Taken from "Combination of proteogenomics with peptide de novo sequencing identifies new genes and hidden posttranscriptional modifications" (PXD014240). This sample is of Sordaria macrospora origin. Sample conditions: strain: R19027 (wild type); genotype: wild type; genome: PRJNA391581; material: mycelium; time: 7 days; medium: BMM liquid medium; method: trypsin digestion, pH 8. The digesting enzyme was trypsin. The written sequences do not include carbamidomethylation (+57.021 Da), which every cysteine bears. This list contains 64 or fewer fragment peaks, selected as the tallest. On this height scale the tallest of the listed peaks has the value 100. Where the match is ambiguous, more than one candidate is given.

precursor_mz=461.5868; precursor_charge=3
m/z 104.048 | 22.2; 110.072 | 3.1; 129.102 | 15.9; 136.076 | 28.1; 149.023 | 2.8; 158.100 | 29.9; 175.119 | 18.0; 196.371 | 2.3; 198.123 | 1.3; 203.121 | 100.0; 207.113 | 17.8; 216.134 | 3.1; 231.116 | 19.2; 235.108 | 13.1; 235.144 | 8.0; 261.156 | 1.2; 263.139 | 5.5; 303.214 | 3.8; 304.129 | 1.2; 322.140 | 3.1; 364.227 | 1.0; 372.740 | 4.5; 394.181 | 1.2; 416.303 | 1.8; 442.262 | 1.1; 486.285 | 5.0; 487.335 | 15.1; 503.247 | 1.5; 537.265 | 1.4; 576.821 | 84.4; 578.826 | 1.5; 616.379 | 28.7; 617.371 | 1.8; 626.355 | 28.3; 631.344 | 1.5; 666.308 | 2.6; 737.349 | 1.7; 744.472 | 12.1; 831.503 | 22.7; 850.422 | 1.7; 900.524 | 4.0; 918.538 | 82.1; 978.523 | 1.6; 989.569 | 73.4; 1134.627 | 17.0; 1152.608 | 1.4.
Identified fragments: 136.08 -> immonium Y, 175.12 -> y1, 198.12 -> int SK-H2O, 203.12 -> a2, 207.11 -> int YA-CO, 216.13 -> int SK, 231.12 -> b2, 235.11 -> int YA, 235.14 -> int VY-CO, 263.14 -> int VY, 303.21 -> y2, 304.13 -> int YAS-H2O, 322.14 -> int YAS, 364.23 -> y6-NH3++, 372.74 -> y6++, 394.18 -> b3, 416.30 -> y3, 486.29 -> y9-H2O++, 487.34 -> y4, 576.82 -> y10++, 616.38 -> y5, 626.36 -> y11++, 744.47 -> y6, 831.50 -> y7, 900.52 -> y8-H2O, 918.54 -> y8, 989.57 -> y9, 1134.63 -> y10-H2O
Sequence: MVYASSKEALKR
Confidence: near certain, 99%
Competing matches: none
Matched intensity: 86%; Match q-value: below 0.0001; Protein match: Cofilin (SMACR_12757, A0A8S9A0L3); Residues: 92-103